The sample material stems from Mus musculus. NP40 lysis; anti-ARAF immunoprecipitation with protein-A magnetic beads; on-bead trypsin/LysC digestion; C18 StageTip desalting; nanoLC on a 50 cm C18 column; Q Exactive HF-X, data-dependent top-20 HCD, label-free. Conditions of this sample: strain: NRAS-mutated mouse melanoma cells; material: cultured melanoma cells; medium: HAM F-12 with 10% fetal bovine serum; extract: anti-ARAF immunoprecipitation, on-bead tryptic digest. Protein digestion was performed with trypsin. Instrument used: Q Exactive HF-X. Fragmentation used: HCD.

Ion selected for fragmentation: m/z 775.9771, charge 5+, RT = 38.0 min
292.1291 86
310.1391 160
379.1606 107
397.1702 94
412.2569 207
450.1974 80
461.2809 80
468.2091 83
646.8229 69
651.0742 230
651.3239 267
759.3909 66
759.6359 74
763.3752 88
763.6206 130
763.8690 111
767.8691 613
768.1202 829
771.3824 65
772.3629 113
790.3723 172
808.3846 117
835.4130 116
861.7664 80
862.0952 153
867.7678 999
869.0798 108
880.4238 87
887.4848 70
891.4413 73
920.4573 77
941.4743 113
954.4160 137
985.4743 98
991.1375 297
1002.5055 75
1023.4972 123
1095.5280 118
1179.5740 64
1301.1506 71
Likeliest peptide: IAYQSSASPPDSAPGSVANGHGGGRSQHTVDTTSSVPAPK [0.90]
Modifications: none
Theoretical neutral mass: 3874.8470 Da
Mass error: +0.5 ppm
Explained intensity: 51%
Bonds covered: 11 of 39
Protein: Ubiquitin-associated protein 2 (Ubap2, Q91VX2)
Position in protein: 627-666
Protein's organism: Mus musculus
Measured neutral mass: 3874.849 Da
Order not fixed by the main ion series: I1-S8, G15-A18, N19-H21, G22-D31, T32-V36, P37-K40
Annotated peaks:
292.1291 86 int. YQ
310.1391 160 int. PPD
379.1606 107 int. YQS
397.1702 94 int. SPPD
412.2569 207 y4
450.1974 80 int. AYQS
461.2809 80 ?
468.2091 83 int. PPDSA
646.8229 69 ?
651.0742 230 ?
651.3239 267 ?
759.3909 66 ?
759.6359 74 ?
763.3752 88 ?
763.6206 130 ?
763.8690 111 ?
767.8691 613 ?
768.1202 829 ?
771.3824 65 ?
772.3629 113 precursor-H2O⁵⁺
790.3723 172 b8-H2O
808.3846 117 b8
835.4130 116 y26³⁺
861.7664 80 ?
862.0952 153 ?
867.7678 999 y27³⁺
869.0798 108 ?
880.4238 87 ?
887.4848 70 y9
891.4413 73 y28³⁺
920.4573 77 y29³⁺
941.4743 113 y19²⁺
954.4160 137 ?
985.4743 98 b10-NH3
991.1375 297 y31³⁺
1002.5055 75 b10
1023.4972 123 y32³⁺
1095.5280 118 y22²⁺
1179.5740 64 ?
1301.1506 71 y27²⁺